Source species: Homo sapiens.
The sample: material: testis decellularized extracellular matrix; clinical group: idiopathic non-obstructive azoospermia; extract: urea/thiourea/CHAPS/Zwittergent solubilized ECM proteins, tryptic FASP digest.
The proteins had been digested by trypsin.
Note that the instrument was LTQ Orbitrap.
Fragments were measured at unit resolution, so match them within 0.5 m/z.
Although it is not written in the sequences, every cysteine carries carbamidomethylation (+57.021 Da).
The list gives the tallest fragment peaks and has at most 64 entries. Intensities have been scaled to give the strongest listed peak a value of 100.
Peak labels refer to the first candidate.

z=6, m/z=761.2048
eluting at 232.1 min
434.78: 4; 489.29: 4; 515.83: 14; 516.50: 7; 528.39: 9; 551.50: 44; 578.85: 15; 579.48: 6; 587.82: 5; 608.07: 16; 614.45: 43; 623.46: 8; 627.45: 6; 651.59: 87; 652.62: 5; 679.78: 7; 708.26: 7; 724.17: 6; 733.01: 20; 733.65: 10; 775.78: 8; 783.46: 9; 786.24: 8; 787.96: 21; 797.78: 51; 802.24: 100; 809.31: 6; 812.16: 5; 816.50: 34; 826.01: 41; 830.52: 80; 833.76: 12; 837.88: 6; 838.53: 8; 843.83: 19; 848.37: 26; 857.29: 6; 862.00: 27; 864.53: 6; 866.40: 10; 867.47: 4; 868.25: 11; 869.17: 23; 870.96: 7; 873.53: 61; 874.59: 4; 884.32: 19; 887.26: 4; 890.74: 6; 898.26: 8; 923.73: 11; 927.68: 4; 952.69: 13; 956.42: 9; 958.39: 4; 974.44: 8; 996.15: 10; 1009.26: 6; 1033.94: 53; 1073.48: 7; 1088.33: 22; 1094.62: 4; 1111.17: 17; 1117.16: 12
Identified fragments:
  515.83 y8++
  551.50 y9++
  587.82 b10++
  608.07 y10++
  623.46 b11++
  627.45 y5
  651.59 y11++
  733.01 y12++
  873.53 b7
  874.59 b7 iso1
  956.42 b8-H2O
  974.44 b8
  996.15 b26+++
  1073.48 b9
  1117.16 b29+++
Proposed sequence: [Carbamyl]-ALCDRDVTVTAIGIGDM[Oxidation]FHEKHESENLYSIACDKPQQVR
ID confidence: 35%
Other candidates: none close
Precursor neutral mass: 4561.185 Da